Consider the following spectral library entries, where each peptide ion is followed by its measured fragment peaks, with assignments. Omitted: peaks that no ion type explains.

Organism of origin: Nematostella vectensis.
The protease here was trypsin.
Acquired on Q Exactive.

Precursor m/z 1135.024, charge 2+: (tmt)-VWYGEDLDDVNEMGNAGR
230.169 [999] "cleaved tag"; 329.237 [742] "b1+"; 301.242 [474] "a1+"; 947.432 [275] "y9+"; 515.316 [264] "b2+"; 175.118 [225] "y1+"; 1062.460 [200] "y10+"; 979.465 [161] "b6+"
302.097 [142] "GED internal"; 605.279 [138] "y6+"; 678.379 [109] "b3+"; 1591.648 [102] "y15+"; 1322.594 [94] "b9+"; 1290.561 [86] "y12+"; 112.087 [66] "imm R-NH3"; 474.241 [65] "y5+"
303.176 [65] "y3+"; 1207.571 [64] "b8+"; 650.384 [61] "a3+"; 136.075 [50] "imm Y"; 1092.551 [49] "b7+"; 848.365 [49] "y8+"; 487.322 [49] "a2+"; 831.333 [48] "y8-NH3+"
Assignment confidence: near certain, 99%

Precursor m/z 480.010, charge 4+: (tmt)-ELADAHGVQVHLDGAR
110.071 [999] "imm H"; 658.358 [335] "b4+"; 303.176 [269] "y3+"; 668.345 [195] "y6+"; 923.475 [193] "b7+"; 531.287 [179] "y5+"; 1150.601 [139] "b9+"; 418.203 [133] "y4+"
729.395 [122] "b5+"; 175.118 [94] "y1+"; 1188.620 [90] "y11+"; 1022.543 [77] "b8+"; 359.211 [75] "b1+"; 866.454 [71] "b6+"; 472.295 [70] "b2+"; 101.071 [64] "imm Q"
285.154 [62] "GVQ internal"; 1051.560 [61] "y10+"; 767.413 [57] "y7+"; 994.547 [55] "y9+"; 209.102 [54] "AH internal"; 543.332 [49] "b3+"; 1249.668 [33] "b10+"; 195.087 [32] "HG internal"
181.108 [30] "AH-CO internal"; 230.169 [27] "cleaved tag"; 838.458 [27] "a6+"; 895.470 [25] "y8+"; 877.460 [21] "y8-H2O+"; 422.213 [21] "HGVQ internal"; 1122.607 [20] "a9+"; 251.149 [19] "HL internal"
365.192 [18] "QVH internal"; 1259.656 [18] "y12+"; 331.216 [17] "a1+"; 223.154 [17] "HL-CO internal"; 1221.674 [17] "a10+"; 228.133 [17] "VQ internal"; 266.124 [16] "AHG internal"; 200.139 [16] "VQ-CO internal"
112.087 [15] "imm R-NH3"; 401.176 [15] "y4-NH3+"; 294.155 [14] "HGV internal"; 701.399 [14] "a5+"; 444.300 [11] "a2+"
Assignment confidence: near certain, 99%

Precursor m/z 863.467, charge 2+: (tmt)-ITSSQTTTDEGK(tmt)
230.169 [999] "cleaved tag"; 562.337 [361] "y3+"; 343.253 [340] "b1+"; 1383.675 [271] "y11+"; 315.258 [255] "a1+"; 433.295 [240] "y2+"; 1164.589 [185] "b9+"; 444.300 [149] "b2+"
980.505 [130] "y7+"; 746.421 [124] "b5+"; 879.458 [122] "y6+"; 376.274 [116] "y1+"; 677.363 [110] "y4+"; 1282.627 [105] "y10+"; 618.364 [93] "b4+"; 847.469 [92] "b6+"
1195.597 [90] "y9+"; 531.332 [78] "b3+"; 1293.634 [73] "b10+"; 948.515 [54] "b7+"; 544.327 [47] "y3-H2O+"; 1108.567 [46] "y8+"; 718.426 [43] "a5+"; 590.370 [36] "a4+"
600.354 [35] "b4-H2O+"; 1091.537 [28] "y8-NH3+"
Assignment confidence: near certain, 99%